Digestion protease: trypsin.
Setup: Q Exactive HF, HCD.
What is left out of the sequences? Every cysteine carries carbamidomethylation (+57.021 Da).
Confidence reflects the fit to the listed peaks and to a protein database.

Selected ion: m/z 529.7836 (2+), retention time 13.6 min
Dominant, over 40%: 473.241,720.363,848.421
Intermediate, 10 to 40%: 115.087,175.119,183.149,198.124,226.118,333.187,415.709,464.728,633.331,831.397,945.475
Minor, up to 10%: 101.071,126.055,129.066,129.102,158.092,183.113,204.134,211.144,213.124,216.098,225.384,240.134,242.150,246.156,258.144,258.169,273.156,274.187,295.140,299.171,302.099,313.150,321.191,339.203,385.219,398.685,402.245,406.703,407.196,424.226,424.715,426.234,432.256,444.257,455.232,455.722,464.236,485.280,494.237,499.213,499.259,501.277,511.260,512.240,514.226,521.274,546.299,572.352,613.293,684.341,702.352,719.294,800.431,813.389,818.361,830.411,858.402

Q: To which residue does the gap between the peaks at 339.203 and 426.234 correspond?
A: Measured gap 87.031 versus residue mass 87.032: a match to serine (S).

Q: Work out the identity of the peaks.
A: y1+ +R at 175.119 | y2+ +A at 246.156 | y3+ +S at 333.187 | y4+ +V at 432.256 | y5+ +N at 546.299 | y6+ +S at 633.331 | y7+ +S at 720.363 | y8+ +Q at 848.421 | y8++ at 424.715 | y9+ +P at 945.475 | y9++ at 473.241 | b2+ +LP at 211.144 | b3+ +Q at 339.203 | b4+ +S at 426.234 | y1-NH3+ at 158.092 | y7-H2O+ at 702.352 | y8-H2O+ at 830.411 | y8-NH3+ at 831.397 | y8-H2O++ at 415.709 | y9-H2O++ at 464.236 | y9-NH3++ at 464.728 | b3-H2O+ at 321.191 | a2+ at 183.149 | precursor-NH3++ at 521.274 | internal PQ-CO at 198.124 | internal QS at 216.098 | internal PQ at 226.118 | internal VSA-H2O at 240.134 | internal VSA at 258.144 | internal PQS-H2O at 295.140 | internal PQS at 313.150 | internal PQSSN at 514.226 | internal PQSSNV at 613.293 | imm Q at 101.071

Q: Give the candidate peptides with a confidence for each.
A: LPQSSNVSAR
Estimated confidence: secure, 99%

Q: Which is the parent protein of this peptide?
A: Glutamyl-tRNA reductase 1, chloroplastic (HEMA1, P42804, Arabidopsis thaliana), residues 271 to 280; it is shared, with other genes numbering 2.

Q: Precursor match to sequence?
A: The calculated m/z is 529.7831, so the error is +1.0 ppm.